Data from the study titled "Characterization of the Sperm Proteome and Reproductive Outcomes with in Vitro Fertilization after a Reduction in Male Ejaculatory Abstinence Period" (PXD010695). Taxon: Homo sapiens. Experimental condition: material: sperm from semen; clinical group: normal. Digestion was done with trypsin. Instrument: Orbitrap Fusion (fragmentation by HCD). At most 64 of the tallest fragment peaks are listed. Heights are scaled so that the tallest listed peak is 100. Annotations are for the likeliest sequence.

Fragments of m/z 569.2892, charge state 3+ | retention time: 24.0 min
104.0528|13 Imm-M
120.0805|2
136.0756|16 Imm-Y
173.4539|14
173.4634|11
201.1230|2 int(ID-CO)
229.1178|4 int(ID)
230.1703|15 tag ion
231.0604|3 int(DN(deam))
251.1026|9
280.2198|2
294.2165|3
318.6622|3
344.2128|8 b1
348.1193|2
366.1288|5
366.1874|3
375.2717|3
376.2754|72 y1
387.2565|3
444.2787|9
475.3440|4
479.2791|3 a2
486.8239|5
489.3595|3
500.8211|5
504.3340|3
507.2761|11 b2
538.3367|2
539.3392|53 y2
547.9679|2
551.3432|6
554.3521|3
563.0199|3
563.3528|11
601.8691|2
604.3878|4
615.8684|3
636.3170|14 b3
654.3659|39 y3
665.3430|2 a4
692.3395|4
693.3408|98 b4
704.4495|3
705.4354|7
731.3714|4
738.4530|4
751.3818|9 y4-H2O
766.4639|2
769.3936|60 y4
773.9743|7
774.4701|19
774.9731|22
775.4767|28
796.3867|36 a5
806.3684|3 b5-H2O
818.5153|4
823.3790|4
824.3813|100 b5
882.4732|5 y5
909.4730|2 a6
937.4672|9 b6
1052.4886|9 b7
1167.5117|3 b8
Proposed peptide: (tmt)-NYEGMIDN(deam)YK(tmt) (99%)
Modifications: a TMT 6/10/11-plex tag on the N-terminus, deamidation on N8 and a TMT 6/10/11-plex tag on K10 | Mass error: +1.3 ppm | Backbone bonds with an ion: 9 of 9 | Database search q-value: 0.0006 | Protein: Outer dense fiber protein 2 (ODF2, Q5BJF6) | Organism: Homo sapiens | Precursor neutral mass: 1704.846 Da | Residues whose order the peaks leave open: none